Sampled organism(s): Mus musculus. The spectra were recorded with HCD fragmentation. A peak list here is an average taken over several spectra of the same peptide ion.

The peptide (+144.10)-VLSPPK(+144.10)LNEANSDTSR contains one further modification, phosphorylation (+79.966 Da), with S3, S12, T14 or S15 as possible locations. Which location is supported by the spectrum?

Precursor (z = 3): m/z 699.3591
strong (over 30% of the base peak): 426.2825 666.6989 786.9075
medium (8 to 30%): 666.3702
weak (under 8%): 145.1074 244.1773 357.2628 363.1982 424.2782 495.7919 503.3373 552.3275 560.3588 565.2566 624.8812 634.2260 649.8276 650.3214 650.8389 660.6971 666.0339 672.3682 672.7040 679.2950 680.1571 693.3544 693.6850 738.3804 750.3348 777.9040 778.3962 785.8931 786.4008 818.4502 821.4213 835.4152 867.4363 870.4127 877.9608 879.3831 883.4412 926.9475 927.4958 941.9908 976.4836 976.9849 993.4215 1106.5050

Ion evidence (y7 at 750.3348, y13++ at 786.9075 and y9 at 993.4215) fits S3, not S12. A modification at S3 accounts for y3 at 363.1982, y7 at 750.3348 and y13++ at 786.9075, whereas one at T14 does not. When tested against y3 at 363.1982, y7 at 750.3348 and y13++ at 786.9075, the placement at S3 holds and the placement at S15 does not. It is on S3, making the peptide (+144.10)-VLS(+79.97)PPK(+144.10)LNEANSDTSR.

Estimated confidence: 99%
Marked peaks: 363.1982 [y3], 565.2566 [y5], 679.2950 [y6], 750.3348 [y7], 879.3831 [y8], 993.4215 [y9], 1106.5050 [y10], 738.3804 [y12++], 786.9075 [y13++], 870.4127 [y14++], 926.9475 [y15++], 244.1773 [b1], 357.2628 [b2], 552.3275 [b7++], 867.4363 [b13++], 777.9040 [y13-H2O++], 778.3962 [y13-NH3++], 821.4213 [y14-H3PO4++], 877.9608 [y15-H3PO4++], 426.2825 [b3-H3PO4], 503.3373 [b7-H3PO4++], 560.3588 [b8-H3PO4++], 624.8812 [b9-H3PO4++], 818.4502 [b13-H3PO4++], 666.6989 [parent-H3PO4+++], 693.3544 [parent-H2O+++], 693.6850 [parent-NH3+++], 145.1074 [whole tag]